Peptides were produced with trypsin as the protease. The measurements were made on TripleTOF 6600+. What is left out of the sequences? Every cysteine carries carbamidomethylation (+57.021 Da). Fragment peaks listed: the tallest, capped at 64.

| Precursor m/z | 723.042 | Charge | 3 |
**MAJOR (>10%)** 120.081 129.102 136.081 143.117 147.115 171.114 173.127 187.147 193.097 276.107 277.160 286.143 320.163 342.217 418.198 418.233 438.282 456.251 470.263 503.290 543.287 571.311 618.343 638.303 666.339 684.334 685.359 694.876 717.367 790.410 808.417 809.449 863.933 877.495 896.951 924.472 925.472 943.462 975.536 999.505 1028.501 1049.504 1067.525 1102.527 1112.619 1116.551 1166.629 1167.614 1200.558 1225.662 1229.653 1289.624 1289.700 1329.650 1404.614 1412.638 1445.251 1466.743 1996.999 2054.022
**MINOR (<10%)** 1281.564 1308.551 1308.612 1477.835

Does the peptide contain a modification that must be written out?
No modification to report.

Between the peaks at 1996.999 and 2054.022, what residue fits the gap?
The gap equals 57.023 and corresponds to glycine (G), which has a residue mass of 57.021.

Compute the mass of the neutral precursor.
Neutral mass = 3 × (m/z − 1.00728) = 2166.104 Da.

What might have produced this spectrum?
LGFGNVIHYVELEEEYKK, 99%

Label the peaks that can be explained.
F immonium at 120.081, y1-H2O at 129.102, a2 at 143.117, y1 at 147.115, b2 at 171.114, y16+++ at 666.339, prec-NH3+++ at 717.367, y12++ at 790.410, y14++ at 896.951, y15++ at 925.472, y8-H2O at 1049.504, y8 at 1067.525, b11 at 1229.653, y10 at 1329.650, y11 at 1466.743, y16 at 1996.999, y17 at 2054.022